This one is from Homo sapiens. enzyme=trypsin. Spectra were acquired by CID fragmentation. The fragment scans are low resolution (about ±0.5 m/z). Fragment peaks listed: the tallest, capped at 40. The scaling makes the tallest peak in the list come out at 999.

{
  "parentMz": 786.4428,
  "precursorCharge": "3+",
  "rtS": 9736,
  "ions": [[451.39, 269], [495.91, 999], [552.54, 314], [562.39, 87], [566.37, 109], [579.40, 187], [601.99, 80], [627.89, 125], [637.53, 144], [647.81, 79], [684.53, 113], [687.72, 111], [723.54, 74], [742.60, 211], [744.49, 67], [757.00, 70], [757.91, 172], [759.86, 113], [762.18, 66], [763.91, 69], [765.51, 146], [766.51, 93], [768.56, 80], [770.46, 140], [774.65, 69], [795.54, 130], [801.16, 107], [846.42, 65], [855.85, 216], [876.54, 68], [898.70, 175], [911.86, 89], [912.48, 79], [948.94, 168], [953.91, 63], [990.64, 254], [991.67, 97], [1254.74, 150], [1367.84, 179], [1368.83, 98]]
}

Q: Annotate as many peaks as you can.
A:
y_1 +K[TMTpro]: 451.39
y_2 +Q: 579.40
y_3 +W: 765.51
y_5 +PQ: 990.64
y_5^2: 495.91
y_6^2 +I: 552.54
y_7^2 +V: 601.99
y_8^2 +A: 637.53
y_10^2 +AT: 723.54
b_9: 912.48
b_13: 1254.74
b_13^2: 627.89
b_14 +I: 1367.84
b_14^2: 684.53
b_18^2: 953.91
y_2-17: 562.39
y_4-17: 876.54
y_3 13C: 766.51
y_5 13C: 991.67
b_14 13C: 1368.83

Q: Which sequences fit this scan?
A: EIADLGEALATAVIPQWQK[TMTpro]
Posterior probability: 0.99

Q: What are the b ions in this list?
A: b9, b13, b14 and b18.